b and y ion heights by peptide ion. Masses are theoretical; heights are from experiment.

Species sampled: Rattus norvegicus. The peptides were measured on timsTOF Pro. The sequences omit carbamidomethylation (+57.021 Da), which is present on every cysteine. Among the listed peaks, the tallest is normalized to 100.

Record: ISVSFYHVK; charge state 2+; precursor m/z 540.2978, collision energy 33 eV
1) 383.240=50 = y3
2) 546.303=37 = y4
3) 693.372=37 = y5
4) 780.404=100 = y6
5) 879.472=34 = y7
6) 966.504=66 = y8

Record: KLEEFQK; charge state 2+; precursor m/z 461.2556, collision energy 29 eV
1) 242.186=84 = b2
2) 275.171=31 = y2
3) 371.229=49 = b3
4) 422.240=25 = y3
5) 500.271=59 = b4
6) 551.282=23 = y4
7) 647.340=26 = b5
8) 680.325=46 = y5
9) 775.398=29 = b6
10) 793.409=100 = y6

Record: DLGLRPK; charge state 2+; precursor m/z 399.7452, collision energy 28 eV
1) 229.118=1 = b2
2) 244.166=3 = y2
3) 286.140=2 = b3
4) 399.224=1 = b4
5) 400.267=7 = y3
6) 513.351=8 = y4
7) 555.325=3 = b5
8) 570.372=100 = y5
9) 652.378=1 = b6
10) 683.456=6 = y6